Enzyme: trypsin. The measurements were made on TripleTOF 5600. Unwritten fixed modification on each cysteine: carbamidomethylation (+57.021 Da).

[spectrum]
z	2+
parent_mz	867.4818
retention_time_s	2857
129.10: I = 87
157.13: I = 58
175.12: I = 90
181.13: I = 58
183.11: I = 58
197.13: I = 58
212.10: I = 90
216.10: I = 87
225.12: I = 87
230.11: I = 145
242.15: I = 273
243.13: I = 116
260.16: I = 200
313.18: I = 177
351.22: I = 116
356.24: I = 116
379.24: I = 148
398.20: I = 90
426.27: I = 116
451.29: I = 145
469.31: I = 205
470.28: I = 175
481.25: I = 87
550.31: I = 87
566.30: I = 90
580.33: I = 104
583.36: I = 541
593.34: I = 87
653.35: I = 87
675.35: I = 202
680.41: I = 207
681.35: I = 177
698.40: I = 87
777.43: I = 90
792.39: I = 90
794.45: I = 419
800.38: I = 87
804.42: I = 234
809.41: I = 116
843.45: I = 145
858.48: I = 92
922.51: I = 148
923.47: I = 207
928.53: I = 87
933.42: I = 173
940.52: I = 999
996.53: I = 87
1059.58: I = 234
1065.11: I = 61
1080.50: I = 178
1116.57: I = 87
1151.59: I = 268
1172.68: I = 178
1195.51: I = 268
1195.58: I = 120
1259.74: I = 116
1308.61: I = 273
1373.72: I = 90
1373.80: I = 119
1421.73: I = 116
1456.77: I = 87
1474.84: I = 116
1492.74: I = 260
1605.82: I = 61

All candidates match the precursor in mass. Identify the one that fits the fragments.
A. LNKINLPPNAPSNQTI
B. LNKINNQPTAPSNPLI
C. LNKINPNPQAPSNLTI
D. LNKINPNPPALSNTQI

Answer: D, LNKINPNPPALSNTQI. Tally of matched b and y ions: 4 for A, 4 for B, 7 for C and 10 for D.

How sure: confident
Interpreted peaks: 212.10 -> internal NP, 216.10 -> internal NT, 230.11 -> internal TQ, 242.15 -> y2-H2O, 243.13 -> y2-NH3, 260.16 -> y2, 379.24 -> internal PPAL, 469.31 -> b4, 583.36 -> b5, 680.41 -> b6, 777.43 -> b7-NH3, 794.45 -> b7, 843.45 -> y8, 858.48 -> precursor-H2O++, 922.51 -> y9-H2O, 923.47 -> y9-NH3, 940.52 -> y9, 1059.58 -> b10, 1151.59 -> y11, 1172.68 -> b11, 1456.77 -> b14-H2O